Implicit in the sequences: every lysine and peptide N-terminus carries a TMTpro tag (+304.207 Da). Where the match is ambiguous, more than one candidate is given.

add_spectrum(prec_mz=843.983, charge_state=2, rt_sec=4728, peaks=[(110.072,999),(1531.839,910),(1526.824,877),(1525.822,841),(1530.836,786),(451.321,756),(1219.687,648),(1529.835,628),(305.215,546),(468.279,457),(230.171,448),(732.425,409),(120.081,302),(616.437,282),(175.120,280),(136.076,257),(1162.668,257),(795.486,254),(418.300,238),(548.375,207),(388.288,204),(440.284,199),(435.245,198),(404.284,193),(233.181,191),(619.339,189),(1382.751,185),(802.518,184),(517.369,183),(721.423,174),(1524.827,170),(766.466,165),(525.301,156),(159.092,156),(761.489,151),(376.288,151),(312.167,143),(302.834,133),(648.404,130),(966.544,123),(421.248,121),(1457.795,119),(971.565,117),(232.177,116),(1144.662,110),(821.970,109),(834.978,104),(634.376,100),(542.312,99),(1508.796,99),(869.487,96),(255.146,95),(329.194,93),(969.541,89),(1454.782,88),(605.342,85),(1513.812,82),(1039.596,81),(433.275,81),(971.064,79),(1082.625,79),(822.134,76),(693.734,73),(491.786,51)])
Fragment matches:
y1 175.120
y3 329.194
y5 605.342
y8 966.544
y10 1162.668
y11 1219.687
b1 468.279
b2 525.301
b4 721.423
b6 969.541
b7 1082.625
y2-NH3 255.146
y3-NH3 312.167
y10-H2O 1144.662
a1 440.284
p-H2O(2+) 834.978
immonium F 120.081
immonium Y 136.076
cleaved tag 305.215
Peptide matches:
1. YGPVFTIYLGPR 99%
Explained intensity: 26%
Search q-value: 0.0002
Source protein: Cytochrome P450 2A5 (Cyp2a5, P20852)
Location: 65-76
Species: Mus musculus
Neutral mass: 1685.951 Da
Stretches of unproven order: P3-V4, F5-T6, Y8-L9, G10-P11

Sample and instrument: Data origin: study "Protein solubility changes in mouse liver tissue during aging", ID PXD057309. The biological material was derived from Mus musculus. The sample: run type: fraction series; material: liver; fraction: 22. Cleaved with trypsin. Run on Orbitrap Exploris 480, fragmented with HCD.